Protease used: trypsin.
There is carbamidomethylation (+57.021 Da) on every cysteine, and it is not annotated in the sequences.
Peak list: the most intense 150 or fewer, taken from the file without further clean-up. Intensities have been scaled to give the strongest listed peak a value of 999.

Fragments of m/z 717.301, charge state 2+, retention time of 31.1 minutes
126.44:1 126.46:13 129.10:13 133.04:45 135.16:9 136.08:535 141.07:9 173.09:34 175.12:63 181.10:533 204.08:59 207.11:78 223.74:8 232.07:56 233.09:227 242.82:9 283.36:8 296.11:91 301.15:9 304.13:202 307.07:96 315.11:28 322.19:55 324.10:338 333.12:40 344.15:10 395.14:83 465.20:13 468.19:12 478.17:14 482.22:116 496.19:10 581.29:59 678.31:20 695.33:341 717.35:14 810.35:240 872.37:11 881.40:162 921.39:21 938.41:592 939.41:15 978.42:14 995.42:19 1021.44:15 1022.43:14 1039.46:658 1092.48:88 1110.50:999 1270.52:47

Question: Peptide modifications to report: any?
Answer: No, none.

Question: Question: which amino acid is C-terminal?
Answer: Arginine (R).

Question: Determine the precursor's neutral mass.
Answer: Neutral mass = 2 × (m/z − 1.00728) = 1432.587 Da.

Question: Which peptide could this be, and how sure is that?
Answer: YCATGADNVCFR
How sure: 99%

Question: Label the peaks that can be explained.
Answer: 1110.50 = y10 | 1039.46 = y9 | 938.41 = y8 | 136.08 = Imm-Y | 695.33 = y5 | 324.10 = b2 | 810.35 = y6 | 881.40 = y7 | 482.22 = y3 | 296.11 = a2 | 395.14 = b3 | 175.12 = y1 | 204.08 = internal-CA-CO | 581.29 = y4 | 232.07 = internal-CA | 322.19 = y2 | 1270.52 = y11 | 133.04 = Imm-C(cam) | 333.12 = internal-CAT | 173.09 = internal-AT | 315.11 = internal-CAT-H2O | 921.39 = y8-NH3 | 678.31 = y5-NH3 | 1021.44 = y9-H2O | 478.17 = b4-H2O | 1022.43 = y9-NH3 | 465.20 = y3-NH3 | 468.19 = a4 | 496.19 = b4 | 301.15 = internal-ATGA

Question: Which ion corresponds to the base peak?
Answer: Assignment for m/z 1110.50: y10, i.e. the last 10 residues (ATGADNVCFR), charge 1+.

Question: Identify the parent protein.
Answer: DOMON domain-containing protein (SMACR_02919, A0A8S9A275), residues 28 to 39.